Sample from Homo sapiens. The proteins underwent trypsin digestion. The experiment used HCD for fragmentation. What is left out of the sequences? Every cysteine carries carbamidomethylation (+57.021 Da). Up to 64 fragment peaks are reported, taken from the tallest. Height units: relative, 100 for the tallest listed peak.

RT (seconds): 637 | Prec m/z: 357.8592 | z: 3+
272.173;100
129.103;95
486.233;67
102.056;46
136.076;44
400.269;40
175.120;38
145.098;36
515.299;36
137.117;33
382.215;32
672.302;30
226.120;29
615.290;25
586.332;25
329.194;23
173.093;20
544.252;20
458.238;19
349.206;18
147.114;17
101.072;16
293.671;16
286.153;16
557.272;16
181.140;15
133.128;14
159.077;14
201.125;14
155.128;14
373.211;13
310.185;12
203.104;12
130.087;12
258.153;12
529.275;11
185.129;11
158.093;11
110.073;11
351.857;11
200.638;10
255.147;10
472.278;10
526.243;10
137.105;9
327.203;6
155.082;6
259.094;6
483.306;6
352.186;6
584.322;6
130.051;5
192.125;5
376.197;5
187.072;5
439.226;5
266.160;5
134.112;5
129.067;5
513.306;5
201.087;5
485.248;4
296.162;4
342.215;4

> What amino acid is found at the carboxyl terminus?
Arginine, symbol R.

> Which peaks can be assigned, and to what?
Imm-E = 102.06, y1-NH3 = 158.09, int. AD-CO = 159.08, int. EA-CO = 173.09, y1 = 175.12, int. AD = 187.07, y3-NH3++ = 192.13, y3++ = 200.64, int. EA = 201.09, y2-NH3 = 255.15, y4++ = 258.15, y2 = 272.17, b2 = 286.15, y5++ = 293.67, a3 = 329.19, precursor-H2O+++ = 351.86, precursor-NH3+++ = 352.19, y3 = 400.27, y8++ = 458.24, b4 = 486.23, y4 = 515.30, a5 = 529.28, b5 = 557.27, y5 = 586.33, b6 = 672.30

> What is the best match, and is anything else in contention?
REAEADKPR
ID confidence: confident, 99%
Alternatives: none

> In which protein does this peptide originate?
Ribosome biogenesis protein NOP53 (NOP53, Q9NZM5), residues 396 to 404.

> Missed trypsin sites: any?
1 found, after R1.

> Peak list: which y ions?
y1, y2, y3, y4, y5 and y8.

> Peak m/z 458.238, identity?
m/z 458.238 = y8++; the last 8 residues (EAEADKPR), charge 2+.